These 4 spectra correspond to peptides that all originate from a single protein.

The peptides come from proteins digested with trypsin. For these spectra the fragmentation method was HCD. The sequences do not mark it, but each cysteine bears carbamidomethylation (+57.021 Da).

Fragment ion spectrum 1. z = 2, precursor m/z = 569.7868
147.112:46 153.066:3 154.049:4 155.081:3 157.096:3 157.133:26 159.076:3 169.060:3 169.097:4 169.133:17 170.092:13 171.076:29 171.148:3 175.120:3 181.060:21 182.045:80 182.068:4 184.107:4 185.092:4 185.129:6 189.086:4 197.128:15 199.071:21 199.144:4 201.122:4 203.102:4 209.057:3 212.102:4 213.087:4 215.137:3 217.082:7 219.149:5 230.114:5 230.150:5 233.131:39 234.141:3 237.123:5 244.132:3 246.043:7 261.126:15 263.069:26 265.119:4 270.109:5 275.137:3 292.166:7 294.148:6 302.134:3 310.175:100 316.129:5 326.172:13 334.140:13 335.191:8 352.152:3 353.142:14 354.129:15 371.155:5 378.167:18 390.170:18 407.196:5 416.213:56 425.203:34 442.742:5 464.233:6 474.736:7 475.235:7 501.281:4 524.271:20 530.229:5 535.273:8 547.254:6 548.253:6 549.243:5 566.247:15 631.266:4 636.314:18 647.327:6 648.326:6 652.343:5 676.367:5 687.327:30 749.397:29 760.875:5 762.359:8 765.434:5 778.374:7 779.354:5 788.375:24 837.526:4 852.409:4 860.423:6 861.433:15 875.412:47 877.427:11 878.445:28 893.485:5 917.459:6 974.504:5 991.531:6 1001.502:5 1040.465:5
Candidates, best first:
1) M(+15.99)LELTAETSK (confidence 99%)
Assigned peaks:
y1 147.112
a2 233.131
y7 749.397
y8 878.445
y6 636.314
b3 390.170
b2 261.126
b2-CH4SO 197.128
y8-NH3 861.433
b3-CH4SO 326.172
y3 335.191
y5 535.273
y4 464.233
y8-H2O 860.423
y9 991.531
y9-NH3 974.504
y2 234.141
int(TAE) 302.134

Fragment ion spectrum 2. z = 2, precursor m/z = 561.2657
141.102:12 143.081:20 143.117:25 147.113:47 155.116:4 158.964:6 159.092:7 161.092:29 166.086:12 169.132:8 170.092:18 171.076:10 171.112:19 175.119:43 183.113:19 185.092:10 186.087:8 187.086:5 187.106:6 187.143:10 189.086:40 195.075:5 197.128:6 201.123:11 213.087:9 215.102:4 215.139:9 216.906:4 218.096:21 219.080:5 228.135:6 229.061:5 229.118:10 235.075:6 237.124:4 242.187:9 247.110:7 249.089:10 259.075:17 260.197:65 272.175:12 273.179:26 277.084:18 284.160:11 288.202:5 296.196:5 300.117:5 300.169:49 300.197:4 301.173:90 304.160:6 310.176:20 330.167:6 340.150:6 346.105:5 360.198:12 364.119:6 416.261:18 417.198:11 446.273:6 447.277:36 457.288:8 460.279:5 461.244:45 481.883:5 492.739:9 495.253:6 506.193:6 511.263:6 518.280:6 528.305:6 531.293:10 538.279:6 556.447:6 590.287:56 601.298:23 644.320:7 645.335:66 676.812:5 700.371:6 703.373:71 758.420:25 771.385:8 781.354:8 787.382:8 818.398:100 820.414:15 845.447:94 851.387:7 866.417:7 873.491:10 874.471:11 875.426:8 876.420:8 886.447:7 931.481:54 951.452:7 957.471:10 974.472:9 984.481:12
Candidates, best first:
1) M(+15.99)ESINDQIR (confidence 99%)
Assigned peaks:
y7 845.447
y5 645.335
y1 175.119
y6 758.420
y3 416.261
b2 277.084
b2-H2O 259.075
y4 531.293
a2 249.089
y8-NH3 957.471
y8 974.472
b2-CH4SO 213.087
b3 364.119
b3-H2O 346.105
y2 288.202
b3-CH4SO 300.117
Likely co-fragmented peptide: STLDLETGQR (2+), giving b2 189.086, y3 360.198, b4 417.198, y4 461.244, y5 590.287, y6 703.373, y7 818.398, y8 931.481

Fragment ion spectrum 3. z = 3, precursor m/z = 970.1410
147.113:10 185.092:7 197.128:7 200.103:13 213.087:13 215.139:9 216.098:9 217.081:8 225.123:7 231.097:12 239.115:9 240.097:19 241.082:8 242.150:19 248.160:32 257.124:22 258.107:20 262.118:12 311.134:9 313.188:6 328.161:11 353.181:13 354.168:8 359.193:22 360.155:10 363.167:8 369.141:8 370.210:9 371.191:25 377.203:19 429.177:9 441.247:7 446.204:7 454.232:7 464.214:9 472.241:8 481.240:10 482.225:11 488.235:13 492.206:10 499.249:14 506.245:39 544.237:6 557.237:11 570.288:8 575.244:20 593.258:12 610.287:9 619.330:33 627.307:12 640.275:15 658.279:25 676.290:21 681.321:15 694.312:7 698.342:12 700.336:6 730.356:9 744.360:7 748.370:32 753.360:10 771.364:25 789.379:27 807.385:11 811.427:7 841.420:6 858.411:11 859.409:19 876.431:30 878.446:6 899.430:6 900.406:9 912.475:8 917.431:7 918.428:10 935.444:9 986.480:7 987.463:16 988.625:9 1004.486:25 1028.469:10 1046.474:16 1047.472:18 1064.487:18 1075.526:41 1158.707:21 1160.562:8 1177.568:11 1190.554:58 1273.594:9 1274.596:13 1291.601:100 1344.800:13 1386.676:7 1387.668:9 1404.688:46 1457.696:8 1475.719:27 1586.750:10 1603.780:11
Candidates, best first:
1) ETFNTTIQELQQALTDAQQELEETK (confidence 99%)
Assigned peaks:
y11 1291.601
y10 1190.554
y12 1404.688
y9 1075.526
y4 506.245
y5 619.330
y2 248.160
y6 748.370
y7 876.431
b7-H2O 789.379
y13 1475.719
int(IQE) 371.191
y8 1004.486
int(QQ) 257.124
y3-H2O 359.193
b6-H2O 676.290
b5-H2O 575.244
int(QE) 258.107
y7-NH3 859.409
int(QE-H2O) 240.097
y3 377.203
int(IQ) 242.150
b9 1064.487
b9-NH3 1047.472
b9-H2O 1046.474
y8-NH3 987.463
int(QELQ) 499.249
int(IQE-H2O) 353.181
y11-H2O+i 1274.596
b2-H2O 213.087
y4-H2O 488.235
int(QA) 200.103
int(FN) 262.118
b5 593.258
b2 231.097
y7-H2O 858.411
b10 1177.568
y14 1603.780
int(QQA) 328.161
b7 807.385
y1 147.113
y14-NH3 1586.750
b8-NH3 918.428
b4 492.206
b3-H2O 360.155
y11-H2O 1273.594
int(NT) 216.098
int(LQQ) 370.210
b8 935.444
int(TI) 215.139
y12-NH3 1387.668
y6-H2O 730.356
a4 464.214
int(TIQE) 472.241
int(TFN) 363.167
int(TD) 217.081
y13-H2O 1457.696
int(LQQA) 441.247
y8-H2O 986.480
b8-H2O 917.431
y12-H2O 1386.676
int(TI-H2O) 197.128
int(QAL) 313.188

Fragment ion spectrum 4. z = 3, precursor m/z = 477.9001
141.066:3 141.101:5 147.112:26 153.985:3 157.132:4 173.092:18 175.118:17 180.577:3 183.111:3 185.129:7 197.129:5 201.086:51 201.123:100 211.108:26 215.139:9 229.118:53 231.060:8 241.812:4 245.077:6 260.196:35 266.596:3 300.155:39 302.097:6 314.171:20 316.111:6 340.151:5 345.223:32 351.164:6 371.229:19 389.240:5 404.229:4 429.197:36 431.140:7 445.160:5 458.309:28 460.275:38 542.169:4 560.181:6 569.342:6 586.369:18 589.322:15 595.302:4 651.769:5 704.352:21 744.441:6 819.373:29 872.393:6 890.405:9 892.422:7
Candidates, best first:
1) DIAELADDEAEIK (confidence 99%)
Assigned peaks:
a2 201.123
b2 229.118
int(AE) 201.086
b3 300.155
y4 460.275
b4 429.197
y2 260.196
y7 819.373
y1 147.112
b2-H2O 211.108
y6 704.352
int(IAE) 314.171
y3-H2O 371.229
int(AE-CO) 173.092
y5 589.322
y8 890.405
int(DD) 231.060
int(ADDE) 431.140
int(IA) 185.129
int(DE) 245.077
int(DEA) 316.111
int(ADD) 302.097
y8-H2O 872.393
y3 389.240
b6-H2O 595.302
int(IA-CO) 157.132

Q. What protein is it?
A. Chromosome partition protein Smc (B9G79_17490, A0A1Z3NCN8, Bdellovibrio bacteriovorus).

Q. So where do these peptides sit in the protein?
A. DIAELADDEAEIK (147-159), ETFNTTIQELQQALTDAQQELEETK (160-184), MLELTAETSK (234-243), MESINDQIR (305-313).

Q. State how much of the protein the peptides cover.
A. Coverage: 57 of 463 residues, 12%.